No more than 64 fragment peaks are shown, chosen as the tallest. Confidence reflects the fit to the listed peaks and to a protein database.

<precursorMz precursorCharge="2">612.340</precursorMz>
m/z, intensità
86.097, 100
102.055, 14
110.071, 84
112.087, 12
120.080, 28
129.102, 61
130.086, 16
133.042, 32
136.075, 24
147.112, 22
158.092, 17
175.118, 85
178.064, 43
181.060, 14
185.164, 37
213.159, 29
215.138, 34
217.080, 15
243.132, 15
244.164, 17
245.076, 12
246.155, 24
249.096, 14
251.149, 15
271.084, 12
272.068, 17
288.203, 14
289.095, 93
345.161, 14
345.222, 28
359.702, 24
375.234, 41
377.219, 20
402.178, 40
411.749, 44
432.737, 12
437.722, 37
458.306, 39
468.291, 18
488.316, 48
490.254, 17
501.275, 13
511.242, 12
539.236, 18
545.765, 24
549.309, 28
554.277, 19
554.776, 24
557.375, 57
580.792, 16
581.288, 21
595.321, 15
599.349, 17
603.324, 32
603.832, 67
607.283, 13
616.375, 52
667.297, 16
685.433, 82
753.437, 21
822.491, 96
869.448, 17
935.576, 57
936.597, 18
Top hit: C(+57.02)QLHQVIVAR [0.90]
PTMs: carbamidomethylation on C1 | Molecular formula: C52H90N18O14S | Intensity explained: 54% | Cleavages seen: 8 of 9 | Neutral mass: 1222.665 Da
Peak labels: 175.12 y1 | 246.16 y2 | 345.22 y3 | 458.31 y4 | 557.38 y5 | 685.43 y6 | 822.49 y7 | 411.75 y7^2 | 935.58 y8 | 468.29 y8^2 | 289.10 b2 | 402.18 b3 | 539.24 b4 | 667.30 b5 | 158.09 y1-NH3 | 271.08 b2-H2O | 272.07 b2-NH3 | 133.04 a1 | 511.24 a4 | 603.32 precursor-H2O^2 | 185.16 internal VI-CO | 213.16 internal VI | 251.15 internal LH | 86.10 immonium L/I | 110.07 immonium H | 112.09 immonium R-NH3

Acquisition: The biological material was derived from Homo sapiens. Sample conditions: material: glioblastoma cell line cells. MS2 fragmentation method: HCD.